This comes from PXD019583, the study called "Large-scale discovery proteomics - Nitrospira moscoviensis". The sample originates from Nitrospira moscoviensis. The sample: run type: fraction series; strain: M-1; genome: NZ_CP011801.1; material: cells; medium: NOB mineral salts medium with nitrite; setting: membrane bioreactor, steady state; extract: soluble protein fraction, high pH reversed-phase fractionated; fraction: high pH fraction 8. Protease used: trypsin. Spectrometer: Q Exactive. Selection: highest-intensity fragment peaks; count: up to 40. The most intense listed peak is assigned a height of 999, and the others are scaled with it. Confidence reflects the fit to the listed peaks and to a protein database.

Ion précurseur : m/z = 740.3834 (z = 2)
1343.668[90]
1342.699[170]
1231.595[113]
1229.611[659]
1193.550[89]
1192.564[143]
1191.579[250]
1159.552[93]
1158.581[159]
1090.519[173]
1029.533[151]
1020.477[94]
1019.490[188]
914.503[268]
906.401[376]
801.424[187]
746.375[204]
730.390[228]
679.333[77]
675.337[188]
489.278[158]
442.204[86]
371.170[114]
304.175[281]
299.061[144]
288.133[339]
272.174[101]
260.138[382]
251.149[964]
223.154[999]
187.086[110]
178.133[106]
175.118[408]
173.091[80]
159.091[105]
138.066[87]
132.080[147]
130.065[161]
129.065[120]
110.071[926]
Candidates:
1. HLAEDLAPIMVDR | 0.99
Molecular formula: C64H106N18O20S
Calculated mass: 1478.7551 Da
Precursor error: -2.0 ppm
Share of listed intensity explained: 56%
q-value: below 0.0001
Observed mass: 1478.752 Da
Residues the ladder does not order: P8-D12
Annotation: 110.07: H immonium, 175.12: y1, 223.15: a2, 251.15: b2, 304.18: b3-H2O, 679.33: b6, 730.39: y6, 801.42: y7, 914.50: y8, 1029.53: y9, 1158.58: y10, 1229.61: y11, 1342.70: y12
Looks chimeric with: TWTALC[Carbamidomethyl]AGESGIGR, charge 2, m/z 739.85; its peaks: 288.13: b2, 489.28: y5, 675.34: y7, 746.38: y8, 906.40: y9, 1019.49: y10, 1090.52: y11, 1191.58: y12